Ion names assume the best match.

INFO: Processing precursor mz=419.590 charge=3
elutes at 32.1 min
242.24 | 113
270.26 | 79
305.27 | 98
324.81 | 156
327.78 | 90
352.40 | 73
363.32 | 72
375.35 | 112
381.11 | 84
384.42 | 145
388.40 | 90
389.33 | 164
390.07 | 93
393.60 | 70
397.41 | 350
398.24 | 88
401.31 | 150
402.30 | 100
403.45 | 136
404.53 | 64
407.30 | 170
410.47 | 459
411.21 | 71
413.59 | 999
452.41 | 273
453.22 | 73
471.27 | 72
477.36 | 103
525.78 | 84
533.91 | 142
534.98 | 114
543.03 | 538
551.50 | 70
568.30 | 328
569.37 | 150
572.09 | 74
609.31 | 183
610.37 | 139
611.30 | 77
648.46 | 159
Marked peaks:
b6++ 305.27
y6++ 324.81
y3-H2O 363.32
y3 381.11
b8++ 403.45
y8++ 410.47
precursor-H2O+++ 413.59
y4 452.41
y4 isotope 453.22
y10++ 543.03
y5 551.50
b6 609.31
y6 648.46
Hits:
1. ATQK[Label:13C(6)15N(2)]GDPVAILK[Label:13C(6)15N(2)], 0.99
Chemical formula: C43[13C]12H97N11[15N]4O17
Calculated monoisotopic mass: 1255.7471 Da
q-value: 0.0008
Protein: Ribosome-binding protein 1 (Rrbp1, Q99PL5)
Protein positions: 891-902
Taxon: Mus musculus
Neutral mass: 1255.748 Da

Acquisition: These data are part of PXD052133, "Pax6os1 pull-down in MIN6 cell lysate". The material is from Mus musculus. Conditions of this sample: strain: MIN6; material: cell lysate; treatment: RNA pull-down; bait: Pax6os1 (heavy) mixed with Slc16a1 3' UTR control (light). Digest: trypsin. Fragmentation was carried out by CID, with Orbitrap Fusion as the instrument. Fragments were measured at unit resolution, so match them within 0.5 m/z.